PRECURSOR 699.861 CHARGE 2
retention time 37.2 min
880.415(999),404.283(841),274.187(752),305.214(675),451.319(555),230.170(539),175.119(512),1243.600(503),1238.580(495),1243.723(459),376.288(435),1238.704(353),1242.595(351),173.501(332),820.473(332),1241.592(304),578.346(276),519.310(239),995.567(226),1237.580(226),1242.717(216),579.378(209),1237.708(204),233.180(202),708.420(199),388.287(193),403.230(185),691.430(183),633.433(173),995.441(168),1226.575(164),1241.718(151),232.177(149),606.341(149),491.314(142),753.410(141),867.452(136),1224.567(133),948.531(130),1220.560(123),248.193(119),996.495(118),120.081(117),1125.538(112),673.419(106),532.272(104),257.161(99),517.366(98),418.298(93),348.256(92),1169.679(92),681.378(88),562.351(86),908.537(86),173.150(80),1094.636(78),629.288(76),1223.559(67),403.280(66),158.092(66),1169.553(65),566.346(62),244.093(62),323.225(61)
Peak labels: 175.119: y1, 274.187: y2, 403.230: y3, 532.272: y4, 880.415: y7, 995.441: y8, 404.283: b1, 519.310: b2, 606.341: b3, 753.410: b4, 867.452: b5, 996.495: b6, 1125.538: b7, 158.092: y1-NH3, 257.161: y2-NH3, 629.288: y5-NH3, 376.288: a1, 491.314: a2, 578.346: a3, 120.081: Imm-F, 305.214: cleaved tag
Best match: [+304.2071]-VDSFNEEVR, 0.99
PTMs: a TMTpro tag on the N-terminus
Monoisotopic mass: 1397.7111 Da
Bond coverage: 8 of 8
Precursor neutral mass: 1397.707 Da
Order not fixed by the main ion series: none

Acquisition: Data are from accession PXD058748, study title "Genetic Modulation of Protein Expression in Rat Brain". The sample originates from Rattus norvegicus. Protease used: trypsin. MS instrument: Orbitrap Fusion | fragmentation: HCD.